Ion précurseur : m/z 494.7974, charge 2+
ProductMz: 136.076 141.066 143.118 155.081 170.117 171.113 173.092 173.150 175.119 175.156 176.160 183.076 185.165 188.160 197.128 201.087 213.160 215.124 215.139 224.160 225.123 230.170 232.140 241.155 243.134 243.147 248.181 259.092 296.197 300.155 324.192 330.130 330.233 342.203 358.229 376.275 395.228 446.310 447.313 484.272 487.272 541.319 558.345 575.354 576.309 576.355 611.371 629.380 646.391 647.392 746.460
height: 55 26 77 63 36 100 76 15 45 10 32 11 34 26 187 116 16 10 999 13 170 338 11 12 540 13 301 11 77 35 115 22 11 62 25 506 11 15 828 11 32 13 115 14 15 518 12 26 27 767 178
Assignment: ELVAEAK[+229.1629] (0.99)
Modifications: a TMT 6/10/11-plex tag on K7
Monoisotopic mass: 987.5804 Da
Precursor error: -0.1 ppm
Backbone bonds with an ion: 5 of 6
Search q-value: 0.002
Protein match: Serine/threonine-protein kinase 10 (STK10, O94804)
Observed mass: 987.580 Da
Residues the ladder does not order: E1-L2
Identified fragments: 143.118 int(VA-CO), 171.113 int(VA), 173.092 int(AE-CO), 183.076 int(AE-H2O), 185.165 int(LV-CO), 201.087 int(AE), 213.160 int(LV), 215.139 a2, 225.123 b2-H2O, 230.170 whole tag, 243.134 b2, 300.155 int(VAE), 324.192 b3-H2O, 342.203 b3, 376.275 y1, 395.228 b4-H2O, 447.313 y2, 558.345 y3-H2O, 576.355 y3, 629.380 y4-H2O, 647.392 y4, 746.460 y5

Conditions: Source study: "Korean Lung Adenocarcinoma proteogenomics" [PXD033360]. The specimen is from Homo sapiens. Conditions of this sample: material: lung tissue; clinical group: never-smoker lung adenocarcinoma without EGFR or ALK alteration; extract: tryptic peptides, high-pH reversed-phase fraction, global proteome; fraction: 7. Digestion enzyme: trypsin. Acquisition details: instrument Q Exactive, fragmentation HCD.